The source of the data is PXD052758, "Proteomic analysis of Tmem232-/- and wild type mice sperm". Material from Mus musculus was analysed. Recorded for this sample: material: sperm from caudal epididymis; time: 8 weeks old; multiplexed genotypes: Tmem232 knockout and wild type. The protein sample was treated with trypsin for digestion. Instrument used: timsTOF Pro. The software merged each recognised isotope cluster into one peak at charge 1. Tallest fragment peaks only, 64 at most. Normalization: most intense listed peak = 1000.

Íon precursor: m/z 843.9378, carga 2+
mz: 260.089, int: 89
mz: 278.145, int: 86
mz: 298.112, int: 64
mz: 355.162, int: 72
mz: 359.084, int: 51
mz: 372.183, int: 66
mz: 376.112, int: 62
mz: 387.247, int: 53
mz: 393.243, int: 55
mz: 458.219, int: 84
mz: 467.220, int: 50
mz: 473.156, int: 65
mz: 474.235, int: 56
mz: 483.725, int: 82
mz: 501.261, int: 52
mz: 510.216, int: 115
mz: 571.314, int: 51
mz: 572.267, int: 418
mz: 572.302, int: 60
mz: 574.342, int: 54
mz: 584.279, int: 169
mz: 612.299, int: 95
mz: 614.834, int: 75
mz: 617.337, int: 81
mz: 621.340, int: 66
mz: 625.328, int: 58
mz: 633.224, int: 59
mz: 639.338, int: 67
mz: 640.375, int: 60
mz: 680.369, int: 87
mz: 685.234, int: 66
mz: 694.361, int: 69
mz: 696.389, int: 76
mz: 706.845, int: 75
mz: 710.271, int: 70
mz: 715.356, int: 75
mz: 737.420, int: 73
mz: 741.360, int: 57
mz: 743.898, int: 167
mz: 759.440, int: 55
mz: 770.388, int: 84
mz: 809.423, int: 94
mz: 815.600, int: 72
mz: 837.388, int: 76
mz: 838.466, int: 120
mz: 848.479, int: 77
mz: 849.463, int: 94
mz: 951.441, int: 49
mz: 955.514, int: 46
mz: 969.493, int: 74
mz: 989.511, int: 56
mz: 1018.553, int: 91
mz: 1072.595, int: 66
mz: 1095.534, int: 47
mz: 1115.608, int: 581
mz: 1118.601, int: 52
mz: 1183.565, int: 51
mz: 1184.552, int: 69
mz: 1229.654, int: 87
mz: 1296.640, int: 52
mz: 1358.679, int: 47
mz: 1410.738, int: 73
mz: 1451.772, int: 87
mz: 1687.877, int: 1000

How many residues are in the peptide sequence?
15 amino acid residues.

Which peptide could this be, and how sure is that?
AEKENPGLTQDIIMK - 0.99

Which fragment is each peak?
1115.608: y10
572.267: b5
743.898: y13++
612.299: int(PGLTQD)
1018.553: y9
1229.654: y11
458.219: b4
355.162: b7-NH3++
1296.640: b12
1183.565: b11
1358.679: y12

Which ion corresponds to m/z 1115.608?
Ion y10 is the peak at m/z 1115.608: the last 10 residues (PGLTQDIIMK), charge 1+.